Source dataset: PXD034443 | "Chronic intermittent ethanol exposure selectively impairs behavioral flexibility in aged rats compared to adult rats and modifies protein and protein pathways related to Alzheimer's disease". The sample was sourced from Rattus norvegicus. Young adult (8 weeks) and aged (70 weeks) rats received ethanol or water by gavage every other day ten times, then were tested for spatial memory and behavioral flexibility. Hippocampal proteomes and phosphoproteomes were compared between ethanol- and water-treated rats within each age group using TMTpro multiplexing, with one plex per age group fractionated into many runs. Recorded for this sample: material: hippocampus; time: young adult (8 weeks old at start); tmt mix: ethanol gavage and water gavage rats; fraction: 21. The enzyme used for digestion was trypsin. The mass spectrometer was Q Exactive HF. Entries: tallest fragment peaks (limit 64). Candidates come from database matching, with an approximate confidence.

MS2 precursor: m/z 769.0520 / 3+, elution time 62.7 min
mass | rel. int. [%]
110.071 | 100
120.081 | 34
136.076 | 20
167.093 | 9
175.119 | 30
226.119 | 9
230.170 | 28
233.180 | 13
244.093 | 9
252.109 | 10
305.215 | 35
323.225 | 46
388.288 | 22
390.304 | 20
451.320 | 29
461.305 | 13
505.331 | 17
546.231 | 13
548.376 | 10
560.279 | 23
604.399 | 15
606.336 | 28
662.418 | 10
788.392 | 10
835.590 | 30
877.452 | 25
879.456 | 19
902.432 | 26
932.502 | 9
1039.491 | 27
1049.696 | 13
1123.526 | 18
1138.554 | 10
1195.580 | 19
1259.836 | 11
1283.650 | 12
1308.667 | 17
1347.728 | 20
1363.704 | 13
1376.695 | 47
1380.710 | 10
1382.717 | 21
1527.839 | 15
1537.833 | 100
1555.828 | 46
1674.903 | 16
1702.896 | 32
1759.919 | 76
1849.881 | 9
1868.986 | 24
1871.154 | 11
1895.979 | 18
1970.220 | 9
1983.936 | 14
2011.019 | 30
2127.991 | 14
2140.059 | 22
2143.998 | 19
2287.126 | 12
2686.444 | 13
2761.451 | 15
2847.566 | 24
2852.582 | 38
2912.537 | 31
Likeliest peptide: [+304.2071]-ISVC[+57.0215]DEDK[+304.2071]FGHNEF
How sure: 0.99
Could also be: none
Molecular formula: C89[13C]14H155N21[15N]4O32S
Calculated monoisotopic mass: 2304.1342 Da
Matched intensity: 34%
Cleavages seen: 9 of 13
Protein match: Rabphilin-3A (Rph3a, P47709)
Taxon: Rattus norvegicus
Labelled peaks: y4 at 546.231 | b2 at 505.331 | b3 at 604.399 | b5 at 879.456 | b7 at 1123.526 | b8 at 1555.828 | b9 at 1702.896 | b10 at 1759.919 | b12 at 2011.019 | b13 at 2140.059 | a1 at 390.304 | a8 at 1527.839 | a9 at 1674.903 | H immonium at 110.071 | F immonium at 120.081 | intact tag at 305.215